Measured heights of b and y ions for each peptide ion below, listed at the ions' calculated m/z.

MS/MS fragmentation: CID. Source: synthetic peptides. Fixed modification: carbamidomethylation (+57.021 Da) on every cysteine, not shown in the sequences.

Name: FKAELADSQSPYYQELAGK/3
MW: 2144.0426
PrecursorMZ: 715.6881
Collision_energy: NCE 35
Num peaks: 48
204.13 3 y2
259.15 1 y5++
275.17 9 y3
276.17 6 b2
295.17 1 b5++
323.18 1 y6++
347.21 1 b3
388.20 8 b7++
388.26 8 y4
404.71 4 y7++
431.72 3 b8++
476.25 4 b4
486.25 5 y8++
495.75 11 b9++
517.30 13 y5
534.77 100 y9++
539.26 38 b10++
578.29 62 y10++
587.79 4 b11++
589.33 10 b5
642.32 5 y11++
645.36 18 y6
660.37 20 b6
669.32 6 b12++
685.83 10 y12++
743.35 11 y13++
750.85 6 b13++
775.40 14 b7
778.86 4 y14++
808.42 24 y7
814.88 8 b14++
835.41 7 y15++
862.43 10 b8
879.40 6 b15++
899.93 2 y16++
935.45 3 y17++
935.95 14 b16++
971.47 39 b17++
971.48 39 y8
990.49 27 b9
1068.54 87 y9
1077.52 55 b10
1155.57 26 y10
1283.63 1 y11
1337.64 2 b12
1370.66 1 y12
1485.69 1 y13
1500.70 1 b13

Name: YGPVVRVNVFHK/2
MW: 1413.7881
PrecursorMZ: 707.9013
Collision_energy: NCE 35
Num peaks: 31
221.09 1 b2
284.17 7 y2
318.14 1 b3
372.21 2 y6++
386.23 1 b7++
417.21 1 b4
431.24 11 y3
443.25 2 b8++
450.26 2 y7++
492.78 2 b9++
499.80 1 y8++
516.28 5 b5
530.31 4 y4
549.33 1 y9++
566.32 3 b10++
597.86 16 y10++
626.37 12 y11++
634.85 75 b11++
644.35 85 y5
672.38 7 b6
743.42 4 y6
771.45 5 b7
885.49 8 b8
899.52 8 y7
984.56 35 b9
998.59 5 y8
1097.66 3 y9
1131.63 100 b10
1194.71 1 y10
1251.73 1 y11
1268.69 19 b11

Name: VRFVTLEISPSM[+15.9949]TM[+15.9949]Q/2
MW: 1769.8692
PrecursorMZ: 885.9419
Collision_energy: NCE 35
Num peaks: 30
256.18 1 b2
294.11 1 y2
395.16 2 y3
403.25 2 b3
423.25 1 b7++
502.31 8 b4
523.31 1 b9++
542.19 2 y4
603.36 6 b5
615.35 1 b11++
629.23 2 y5
716.45 25 b6
726.28 81 y6
739.39 3 b13++
813.31 97 y7
836.41 3 y14++
845.49 28 b7
926.40 11 y8
958.57 100 b8
1045.60 90 b9
1055.44 14 y9
1142.66 1 b10
1168.52 4 y10
1229.69 4 b11
1269.57 6 y11
1368.64 1 y12
1376.72 7 b12
1477.77 2 b13
1515.71 2 y13
1624.81 1 b14

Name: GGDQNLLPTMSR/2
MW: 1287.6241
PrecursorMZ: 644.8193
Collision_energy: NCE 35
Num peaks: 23
230.08 1 b3
262.15 3 y2
358.14 4 b4
393.19 2 y3
409.23 1 y7++
466.26 1 y8++
472.18 2 b5
494.24 2 y4
530.28 2 y9++
585.26 13 b6
587.80 6 y10++
591.29 100 y5
616.31 1 y11++
698.35 36 b7
704.38 41 y6
795.40 1 b8
817.46 9 y7
896.45 1 b9
931.50 17 y8
1027.49 4 b10
1059.56 1 y9
1114.52 1 b11
1174.59 1 y10

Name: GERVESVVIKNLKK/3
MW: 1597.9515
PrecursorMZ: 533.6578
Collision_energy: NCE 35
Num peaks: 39
172.09 1 b3++
187.07 1 b2
221.62 1 b4++
275.21 1 y2
286.15 1 b5++
315.72 1 y5++
329.66 1 b6++
343.17 1 b3
372.26 3 y6++
379.20 3 b7++
388.29 1 y3
421.79 6 y7++
428.73 2 b8++
442.24 1 b4
485.27 5 b9++
502.33 11 y4
514.84 7 y9++
549.32 1 b10++
571.28 7 b5
579.37 1 y10++
606.34 5 b11++
628.90 1 y11++
630.43 12 y5
658.32 6 b6
662.88 9 b12++
706.95 1 y12++
726.93 100 b13++
743.51 14 y6
757.38 21 b7
771.47 1 y13++
842.58 5 y7
856.45 19 b8
941.65 1 y8
969.54 15 b9
1028.68 1 y9
1097.63 3 b10
1157.73 1 y10
1211.67 1 b11
1324.76 1 b12